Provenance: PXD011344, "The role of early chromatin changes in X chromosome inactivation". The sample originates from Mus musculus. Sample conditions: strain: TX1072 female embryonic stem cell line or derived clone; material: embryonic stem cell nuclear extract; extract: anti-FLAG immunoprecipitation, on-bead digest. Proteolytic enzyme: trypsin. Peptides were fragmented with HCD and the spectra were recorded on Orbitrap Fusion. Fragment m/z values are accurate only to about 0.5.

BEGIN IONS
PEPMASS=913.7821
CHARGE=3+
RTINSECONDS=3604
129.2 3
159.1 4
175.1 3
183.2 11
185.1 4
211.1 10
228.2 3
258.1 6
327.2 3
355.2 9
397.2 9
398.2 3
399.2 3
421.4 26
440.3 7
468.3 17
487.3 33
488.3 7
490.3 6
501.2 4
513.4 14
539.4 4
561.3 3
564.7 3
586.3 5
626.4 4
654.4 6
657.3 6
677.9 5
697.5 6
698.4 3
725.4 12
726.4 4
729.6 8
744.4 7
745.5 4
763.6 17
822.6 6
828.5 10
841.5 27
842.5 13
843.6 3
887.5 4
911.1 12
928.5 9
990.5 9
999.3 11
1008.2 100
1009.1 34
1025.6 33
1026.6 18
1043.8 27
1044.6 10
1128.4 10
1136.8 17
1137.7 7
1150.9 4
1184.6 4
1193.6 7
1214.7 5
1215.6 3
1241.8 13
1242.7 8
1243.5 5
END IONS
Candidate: SGLPLWAPPHSAPGENCPSPSAVPAGSR (99%)
Mods: none; Molecular formula: C120H183N35O37S; Monoisotopic mass: 2738.3235 Da; Bond coverage: 17 of 27; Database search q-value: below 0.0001; Source protein: RIKEN cDNA 2900026A02 gene (2900026A02Rik, A0A1B0GR85); Protein positions: 1261-1288; Observed mass: 2738.324 Da; Stretches of unproven order: S1-L3, H10-A12, P13-N16, P24-S27
Ions assigned: imm(W) 159.1 | y1 175.1 | b3 258.1 | a4 327.2 | b4 355.2 | y9 2+ 421.4 | a5 440.3 | b5 468.3 | y5 487.3 | y5 isotope 488.3 | y11 2+ 513.4 | y6 586.3 | a6 626.4 | b6 654.4 | y7 657.3 | b7 725.4 | y8 744.4 | y8 isotope 745.5 | y16 2+ 763.6 | b8 822.6 | y25 3+ 828.5 | y9 841.5 | y19 2+ 911.1 | y10 928.5 | y21 2+ 1008.2 | y11 1025.6 | y11 isotope 1026.6 | y22 2+ 1043.8 | y12 1128.4 | y23 2+ 1136.8 | b12 1214.7 | b12 isotope 1215.6 | y25 2+ 1241.8